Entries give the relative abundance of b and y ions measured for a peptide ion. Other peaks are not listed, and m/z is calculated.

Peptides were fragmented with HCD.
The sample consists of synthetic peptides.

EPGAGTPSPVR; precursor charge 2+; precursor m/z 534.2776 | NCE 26
1) 175.119  9 <y_1>
2) 227.103  1 <b_2>
3) 274.187  1 <y_2>
4) 278.166  4 <y_5²⁺>
5) 284.124  1 <b_3>
6) 328.690  1 <y_6²⁺>
7) 355.161  2 <b_4>
8) 371.240  7 <y_3>
9) 458.272  5 <y_4>
10) 469.756  7 <y_10²⁺>
11) 513.230  2 <b_6>
12) 555.325  100 <y_5>
13) 656.373  12 <y_6>
14) 713.394  30 <y_7>
15) 784.431  2 <y_8>
16) 841.453  8 <y_9>

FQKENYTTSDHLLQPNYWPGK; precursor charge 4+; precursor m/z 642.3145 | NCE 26
1) 147.113  8 <y_1>
2) 204.134  11 <y_2>
3) 244.137  1 <y_4²⁺>
4) 276.134  24 <b_2>
5) 301.187  100 <y_3>
6) 324.161  2 <b_5²⁺>
7) 325.668  3 <y_5²⁺>
8) 404.229  2 <b_3>
9) 405.693  12 <b_6²⁺>
10) 431.216  92 <y_7²⁺>
11) 451.202  5 <b_11³⁺>
12) 456.217  13 <b_7²⁺>
13) 487.266  28 <y_4>
14) 488.897  14 <b_12³⁺>
15) 495.246  1 <y_8²⁺>
16) 506.740  2 <b_8²⁺>
17) 526.591  7 <b_13³⁺>
18) 569.278  14 <b_14³⁺>
19) 607.770  1 <b_10²⁺>
20) 647.315  13 <b_5>
21) 650.330  30 <y_5>
22) 676.299  21 <b_11²⁺>
23) 676.859  4 <y_11²⁺>
24) 693.997  3 <b_17³⁺>
25) 732.841  27 <b_12²⁺>
26) 756.024  1 <b_18³⁺>
27) 764.373  26 <y_6>
28) 764.375  26 <y_19³⁺>
29) 777.889  9 <y_13²⁺>
30) 788.375  2 <b_19³⁺>
31) 789.383  63 <b_13²⁺>
32) 807.061  1 <y_20³⁺>
33) 807.382  7 <b_20³⁺>
34) 810.378  13 <b_6>
35) 828.412  38 <y_14²⁺>
36) 853.413  70 <b_14²⁺>
37) 861.425  92 <y_7>
38) 878.936  21 <y_15²⁺>
39) 911.426  4 <b_7>
40) 958.961  12 <b_16²⁺>
41) 960.468  2 <y_16²⁺>
42) 989.484  5 <y_8>
43) 1040.492  5 <b_17²⁺>
44) 1082.011  1 <y_18²⁺>
45) 1102.568  7 <y_9>
46) 1214.532  2 <b_10>
47) 1351.591  1 <b_11>
48) 1577.759  1 <b_13>

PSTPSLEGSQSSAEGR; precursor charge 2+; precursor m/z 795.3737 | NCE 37
1) 175.119  59 <y_1>
2) 185.092  93 <b_2>
3) 232.140  38 <y_2>
4) 286.140  23 <b_3>
5) 606.284  25 <y_6>
6) 703.331  17 <y_14²⁺>
7) 878.396  100 <y_9>
8) 1007.439  76 <y_10>
9) 1120.523  24 <y_11>
10) 1207.555  29 <y_12>
11) 1304.608  86 <y_13>

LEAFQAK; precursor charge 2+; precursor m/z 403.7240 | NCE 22
1) 147.113  4 <y_1>
2) 218.150  3 <y_2>
3) 243.134  46 <b_2>
4) 314.171  4 <b_3>
5) 346.208  4 <y_3>
6) 347.182  2 <y_6²⁺>
7) 493.277  12 <y_4>
8) 564.314  100 <y_5>
9) 693.357  37 <y_6>

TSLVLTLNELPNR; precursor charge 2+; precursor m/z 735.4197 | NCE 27
1) 189.087  7 <b_2>
2) 302.171  34 <b_3>
3) 386.215  71 <y_3>
4) 401.239  31 <b_4>
5) 499.299  25 <y_4>
6) 514.324  9 <b_5>
7) 584.838  6 <y_10²⁺>
8) 628.341  6 <y_5>
9) 742.384  54 <y_6>
10) 855.468  46 <y_7>
11) 956.516  93 <y_8>
12) 971.541  7 <b_9>
13) 1069.600  100 <y_9>
14) 1168.668  28 <y_10>

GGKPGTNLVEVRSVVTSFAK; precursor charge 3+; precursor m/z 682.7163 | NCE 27
1) 147.113  3 <y_1>
2) 183.113  1 <y_3²⁺>
3) 218.150  2 <y_2>
4) 243.145  6 <b_3>
5) 340.198  1 <b_4>
6) 365.218  1 <y_3>
7) 547.322  5 <y_10²⁺>
8) 553.298  1 <y_5>
9) 661.377  1 <y_12²⁺>
10) 717.919  1 <y_13²⁺>
11) 747.425  1 <b_15²⁺>
12) 774.941  2 <y_14²⁺>
13) 797.949  1 <b_16²⁺>
14) 824.462  1 <b_9>
15) 825.465  2 <y_15²⁺>
16) 838.467  1 <y_8>
17) 841.465  2 <b_17²⁺>
18) 853.975  7 <y_16²⁺>
19) 902.502  100 <y_17²⁺>
20) 914.999  3 <b_18²⁺>
21) 950.518  4 <b_19²⁺>
22) 953.505  2 <b_10>
23) 966.549  2 <y_18²⁺>
24) 1222.679  1 <y_11>

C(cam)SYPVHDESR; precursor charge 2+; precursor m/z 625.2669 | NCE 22
1) 175.119  2 <y_1>
2) 248.070  14 <b_2>
3) 262.151  18 <y_2>
4) 391.194  8 <y_3>
5) 411.133  24 <b_3>
6) 420.204  24 <y_7²⁺>
7) 501.736  28 <y_8²⁺>
8) 506.221  8 <y_4>
9) 545.252  3 <y_9²⁺>
10) 607.254  6 <b_5>
11) 643.279  17 <y_5>
12) 742.348  6 <y_6>
13) 744.313  3 <b_6>
14) 839.401  100 <y_7>
15) 859.340  3 <b_7>
16) 988.383  20 <b_8>
17) 1002.464  13 <y_8>
18) 1075.415  2 <b_9>

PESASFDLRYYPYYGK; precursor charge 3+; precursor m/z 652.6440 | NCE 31
1) 147.113  33 <y_1>
2) 204.134  49 <y_2>
3) 227.103  62 <b_2>
4) 314.135  15 <b_3>
5) 367.198  43 <y_3>
6) 385.172  6 <b_4>
7) 502.246  10 <b_9²⁺>
8) 530.261  8 <y_4>
9) 611.816  86 <y_9²⁺>
10) 627.314  36 <y_5>
11) 665.309  14 <b_11²⁺>
12) 713.836  17 <b_12²⁺>
13) 734.299  18 <b_7>
14) 786.380  22 <y_12²⁺>
15) 795.367  7 <b_13²⁺>
16) 821.899  20 <y_13²⁺>
17) 865.415  100 <y_14²⁺>
18) 929.936  52 <y_15²⁺>

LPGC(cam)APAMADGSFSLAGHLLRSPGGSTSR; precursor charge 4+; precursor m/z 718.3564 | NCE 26
1) 175.119  10 <y_1>
2) 211.144  12 <b_2>
3) 268.166  13 <b_3>
4) 423.234  11 <y_12³⁺>
5) 428.196  13 <b_4>
6) 442.241  5 <y_13³⁺>
7) 452.733  4 <y_9²⁺>
8) 465.920  9 <y_14³⁺>
9) 499.233  24 <b_5>
10) 503.615  11 <y_15³⁺>
11) 509.275  14 <y_10²⁺>
12) 532.625  14 <y_16³⁺>
13) 564.274  5 <y_6>
14) 565.817  5 <y_11²⁺>
15) 581.648  21 <y_17³⁺>
16) 610.659  15 <y_18³⁺>
17) 629.666  12 <y_19³⁺>
18) 634.347  18 <y_12²⁺>
19) 661.326  9 <y_7>
20) 662.858  87 <y_13²⁺>
21) 667.323  29 <b_7>
22) 668.008  12 <y_20³⁺>
23) 691.687  12 <y_21³⁺>
24) 698.376  100 <y_14²⁺>
25) 708.356  15 <b_21³⁺>
26) 735.367  7 <y_22³⁺>
27) 737.366  11 <b_22³⁺>
28) 748.358  7 <y_8>
29) 754.918  46 <y_15²⁺>
30) 791.397  54 <y_24³⁺>
31) 798.434  74 <y_16²⁺>
32) 815.076  33 <y_25³⁺>
33) 869.401  13 <b_9>
34) 870.425  15 <b_27³⁺>
35) 871.968  40 <y_17²⁺>
36) 915.484  18 <y_18²⁺>
37) 943.995  20 <y_19²⁺>
38) 1001.509  19 <y_20²⁺>
39) 1037.027  9 <y_21²⁺>
40) 1041.449  9 <b_11>
41) 1128.481  10 <b_12>
42) 1186.592  6 <y_24²⁺>